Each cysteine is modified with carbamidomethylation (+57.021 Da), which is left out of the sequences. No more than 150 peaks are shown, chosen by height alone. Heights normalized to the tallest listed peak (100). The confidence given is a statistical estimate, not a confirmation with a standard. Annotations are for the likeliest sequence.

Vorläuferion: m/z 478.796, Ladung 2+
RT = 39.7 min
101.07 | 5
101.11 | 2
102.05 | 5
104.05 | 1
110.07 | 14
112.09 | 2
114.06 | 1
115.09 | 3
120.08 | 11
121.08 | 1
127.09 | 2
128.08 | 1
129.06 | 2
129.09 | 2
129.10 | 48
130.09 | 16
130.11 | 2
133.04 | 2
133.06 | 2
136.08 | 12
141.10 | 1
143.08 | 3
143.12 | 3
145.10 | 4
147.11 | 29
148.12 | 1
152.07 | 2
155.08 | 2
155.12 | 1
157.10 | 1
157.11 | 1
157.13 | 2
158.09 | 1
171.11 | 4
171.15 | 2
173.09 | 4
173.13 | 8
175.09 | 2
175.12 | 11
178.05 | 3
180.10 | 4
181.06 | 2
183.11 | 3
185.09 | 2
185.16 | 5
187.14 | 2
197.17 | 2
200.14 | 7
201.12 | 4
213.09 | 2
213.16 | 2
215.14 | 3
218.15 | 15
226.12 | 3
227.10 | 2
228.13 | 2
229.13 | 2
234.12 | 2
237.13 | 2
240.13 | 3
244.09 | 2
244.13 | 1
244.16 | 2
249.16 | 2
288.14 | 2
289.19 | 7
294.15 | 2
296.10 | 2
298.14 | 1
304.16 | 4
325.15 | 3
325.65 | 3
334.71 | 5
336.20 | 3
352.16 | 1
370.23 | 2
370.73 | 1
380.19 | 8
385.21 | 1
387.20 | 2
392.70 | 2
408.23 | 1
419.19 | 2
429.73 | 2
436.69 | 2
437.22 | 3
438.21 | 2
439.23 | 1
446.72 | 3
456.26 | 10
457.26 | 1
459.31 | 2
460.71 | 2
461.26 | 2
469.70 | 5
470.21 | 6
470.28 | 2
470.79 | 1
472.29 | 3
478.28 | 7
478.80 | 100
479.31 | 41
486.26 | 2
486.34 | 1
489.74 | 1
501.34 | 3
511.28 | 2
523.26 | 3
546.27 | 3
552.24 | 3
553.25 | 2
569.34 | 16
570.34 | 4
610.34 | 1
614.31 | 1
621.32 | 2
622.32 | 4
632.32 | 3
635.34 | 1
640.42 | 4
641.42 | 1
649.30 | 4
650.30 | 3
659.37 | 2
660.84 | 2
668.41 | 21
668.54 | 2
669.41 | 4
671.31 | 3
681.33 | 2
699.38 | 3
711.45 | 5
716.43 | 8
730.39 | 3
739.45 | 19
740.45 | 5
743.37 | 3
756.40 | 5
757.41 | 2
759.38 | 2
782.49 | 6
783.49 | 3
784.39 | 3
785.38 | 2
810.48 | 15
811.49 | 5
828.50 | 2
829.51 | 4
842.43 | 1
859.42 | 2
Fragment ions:
y1+ +K 147.11
y2+ +A 218.15
y3+ +A 289.19
y5+ +LV 501.34
b4+ 456.26
b5+ +L 569.34
b6+ +V 668.41
b6++ 334.71
b7+ +A 739.45
b7++ 370.23
b8+ +A 810.48
y1-H2O+ 129.10
y1-NH3+ 130.09
y2-H2O+ 200.14
y2-NH3+ 201.12
b4-NH3+ 439.23
a6+ 640.42
a7+ 711.45
a8+ 782.49
precursor-NH3++ 470.28
precursor++ 478.80
imm. K 101.11
imm. R-NH3 112.09
y1-H2O+ isotope 130.11
y1+ isotope 148.12
b7++ isotope 370.73
b4+ isotope 457.26
precursor-NH3++ isotope 470.79
b5+ isotope 570.34
a6+ isotope 641.42
b6+ isotope 669.41
b7+ isotope 740.45
a8+ isotope 783.49
Top candidate: RALDLVAAK, 99%
Calculated monoisotopic mass: 955.5815 Da
Intensity explained: 49%
Bonds covered: 5 of 8
Observed mass: 955.577 Da
Order not shown by the fragments: R1-D4

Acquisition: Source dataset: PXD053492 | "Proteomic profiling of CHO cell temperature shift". Sample origin: Cricetulus griseus. Sample details: strain: CHO-K1 (monoclonal antibody producing); material: cells; medium: SFM-II; treatment: temperature shift to 31 °C. The protease here was trypsin. Tandem mass spectra were obtained on Orbitrap Eclipse by means of HCD fragmentation.